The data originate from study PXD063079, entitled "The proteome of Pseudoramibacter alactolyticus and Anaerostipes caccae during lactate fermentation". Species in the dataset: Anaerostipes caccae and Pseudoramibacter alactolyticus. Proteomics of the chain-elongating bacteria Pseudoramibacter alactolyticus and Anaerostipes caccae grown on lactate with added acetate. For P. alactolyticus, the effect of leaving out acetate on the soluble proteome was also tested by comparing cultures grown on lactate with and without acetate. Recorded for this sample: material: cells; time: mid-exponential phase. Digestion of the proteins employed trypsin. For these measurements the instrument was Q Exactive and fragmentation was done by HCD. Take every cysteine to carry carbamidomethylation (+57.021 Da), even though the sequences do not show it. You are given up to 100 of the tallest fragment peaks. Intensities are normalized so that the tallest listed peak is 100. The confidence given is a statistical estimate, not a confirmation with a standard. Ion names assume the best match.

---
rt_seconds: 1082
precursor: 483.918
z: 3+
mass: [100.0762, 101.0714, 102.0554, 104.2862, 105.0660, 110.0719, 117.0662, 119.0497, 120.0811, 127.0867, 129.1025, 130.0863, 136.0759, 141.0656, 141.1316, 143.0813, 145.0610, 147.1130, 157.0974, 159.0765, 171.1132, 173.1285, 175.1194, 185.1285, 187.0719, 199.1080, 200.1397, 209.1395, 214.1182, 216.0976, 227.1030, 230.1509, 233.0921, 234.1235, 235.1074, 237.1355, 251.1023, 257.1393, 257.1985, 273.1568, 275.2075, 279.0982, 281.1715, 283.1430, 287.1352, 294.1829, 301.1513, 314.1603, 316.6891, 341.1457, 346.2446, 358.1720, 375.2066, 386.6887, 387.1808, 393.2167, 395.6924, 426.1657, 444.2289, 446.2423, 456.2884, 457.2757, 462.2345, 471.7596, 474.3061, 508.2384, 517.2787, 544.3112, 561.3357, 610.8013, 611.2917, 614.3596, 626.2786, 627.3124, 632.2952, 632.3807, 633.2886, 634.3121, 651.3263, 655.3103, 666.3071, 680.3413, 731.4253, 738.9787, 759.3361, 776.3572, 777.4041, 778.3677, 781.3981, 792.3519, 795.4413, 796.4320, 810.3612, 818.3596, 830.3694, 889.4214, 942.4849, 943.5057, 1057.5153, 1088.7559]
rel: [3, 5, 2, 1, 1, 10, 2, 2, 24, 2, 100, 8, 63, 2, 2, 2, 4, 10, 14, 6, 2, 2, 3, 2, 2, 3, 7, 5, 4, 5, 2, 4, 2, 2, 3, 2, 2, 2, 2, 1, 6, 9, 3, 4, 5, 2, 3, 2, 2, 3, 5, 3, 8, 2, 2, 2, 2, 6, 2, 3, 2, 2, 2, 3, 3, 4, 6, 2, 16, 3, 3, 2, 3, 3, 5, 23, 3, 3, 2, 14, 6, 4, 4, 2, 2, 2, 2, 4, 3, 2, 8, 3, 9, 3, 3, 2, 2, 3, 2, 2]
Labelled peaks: 147.1130 y1, 275.2075 y2, 346.2446 y3, 474.3061 y4, 561.3357 y5, 281.1715 y5 2+, 632.3807 y6, 316.6891 y6 2+, 795.4413 y7, 471.7596 y8 2+, 1057.5153 y9, 610.8013 y10 2+, 230.1509 b2, 393.2167 b3, 508.2384 b4, 655.3103 b5, 818.3596 b6, 889.4214 b7, 129.1025 y1-H2O, 130.0863 y1-NH3, 257.1985 y2-H2O, 457.2757 y4-NH3, 544.3112 y5-NH3, 614.3596 y6-H2O, 375.2066 b3-H2O, 627.3124 a5, 287.1352 ASQ internal, 358.1720 ASQA internal, 426.1657 YDF internal, 101.0714 imm. Q, 120.0811 imm. F, 136.0759 imm. Y
Top hit: TKYDFYASQAKK
Certainty: near certain, 99%
Next best: n/a
Chemical formula: C67H100N16O20
Share of listed intensity explained: 61%
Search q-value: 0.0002
Source protein: Rubrerythrin (ANACAC_02855, B0MH93)
Residues: 25-36
Neutral mass: 1448.732 Da
Stretches of unproven order: T1-K2